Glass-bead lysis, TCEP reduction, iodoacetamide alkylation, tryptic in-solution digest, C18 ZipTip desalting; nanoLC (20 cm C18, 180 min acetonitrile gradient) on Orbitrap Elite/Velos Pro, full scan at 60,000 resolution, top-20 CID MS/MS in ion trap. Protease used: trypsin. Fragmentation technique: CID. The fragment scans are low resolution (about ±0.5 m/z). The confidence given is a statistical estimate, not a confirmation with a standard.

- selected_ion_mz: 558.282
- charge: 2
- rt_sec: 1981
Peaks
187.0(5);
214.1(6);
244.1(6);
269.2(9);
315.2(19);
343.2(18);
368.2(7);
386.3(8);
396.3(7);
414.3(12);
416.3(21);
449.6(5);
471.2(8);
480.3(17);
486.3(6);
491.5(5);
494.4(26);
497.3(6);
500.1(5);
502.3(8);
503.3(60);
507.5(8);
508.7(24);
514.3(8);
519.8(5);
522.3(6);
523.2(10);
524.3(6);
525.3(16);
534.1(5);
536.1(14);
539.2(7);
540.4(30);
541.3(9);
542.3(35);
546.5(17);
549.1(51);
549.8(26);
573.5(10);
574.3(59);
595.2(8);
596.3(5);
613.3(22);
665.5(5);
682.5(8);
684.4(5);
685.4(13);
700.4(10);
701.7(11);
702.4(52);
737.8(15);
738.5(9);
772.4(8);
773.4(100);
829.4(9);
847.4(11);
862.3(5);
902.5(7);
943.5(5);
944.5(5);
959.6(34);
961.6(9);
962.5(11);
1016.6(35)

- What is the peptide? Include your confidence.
  VGGEAQASFNK[+8.0142] 99%

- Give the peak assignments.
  {"y2": 269.2, "y3": 416.3, "y4": 503.3, "y5": 574.3, "y6": 702.4, "y7": 773.4, "y8": 902.5, "y9": 959.6, "y9 2+": 480.3, "y10": 1016.6, "y10 2+": 508.7, "b3": 214.1, "b4": 343.2, "b5": 414.3, "b6": 542.3, "b7": 613.3, "b8": 700.4, "b9": 847.4, "b10": 961.6, "y4-NH3": 486.3, "y6-H2O": 684.4, "y6-NH3": 685.4, "b5-H2O": 396.3, "b6-NH3": 525.3, "b7-H2O": 595.2, "b8-H2O": 682.5, "b9-H2O": 829.4, "b10-H2O": 943.5, "a4": 315.2, "a5": 386.3, "a6": 514.3, "precursor-H2O 2+": 549.1}